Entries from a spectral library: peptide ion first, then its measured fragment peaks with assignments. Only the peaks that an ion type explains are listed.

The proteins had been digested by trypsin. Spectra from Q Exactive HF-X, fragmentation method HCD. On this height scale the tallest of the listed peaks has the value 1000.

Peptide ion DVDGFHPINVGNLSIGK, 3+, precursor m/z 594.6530
110.073;184 = imm(H)
120.083;72 = imm(F)
129.104;105 = y1-H2O
130.089;32 = y1-NH3
147.115;52 = y1
186.126;29 = y2-H2O
187.111;1000 = a2
204.137;130 = y2
215.106;154 = b2
258.148;41 = internal-SIG
317.223;54 = y3
342.160;53 = internal-GFH
404.259;57 = y4
457.190;140 = internal-DGFH
624.868;55 = y12 2+
688.409;91 = y7
726.912;76 = y14 2+
775.914;30 = y15-NH3 2+
784.426;212 = y15 2+
901.528;33 = y9
995.473;27 = b9
1111.662;175 = y11
Match confidence: secure, 99%

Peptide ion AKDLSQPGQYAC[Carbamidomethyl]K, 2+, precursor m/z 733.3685
129.104;667 = y1-H2O
130.088;61 = y1-NH3
147.115;78 = y1
183.115;44 = b2-NH3
200.143;213 = b2
283.144;55 = internal-QPG
297.162;44 = b3-H2O
307.146;193 = y2
315.170;220 = b3
378.186;138 = y3
400.260;42 = a4
428.257;154 = b4
517.246;97 = internal-PGQYA
541.252;99 = y4
625.338;47 = b6-H2O
626.327;52 = b6-NH3
643.348;204 = b6
677.277;44 = internal-PGQYAC[Carbamidomethyl]
697.854;50 = y12 2+
724.859;71 = precursor-NH3 2+
726.329;50 = y6
823.388;1000 = y7
925.488;48 = b9
934.424;135 = y8-NH3
951.453;77 = y8
1038.485;287 = y9
1151.570;68 = y10
1266.598;236 = y11
Match confidence: secure, 99%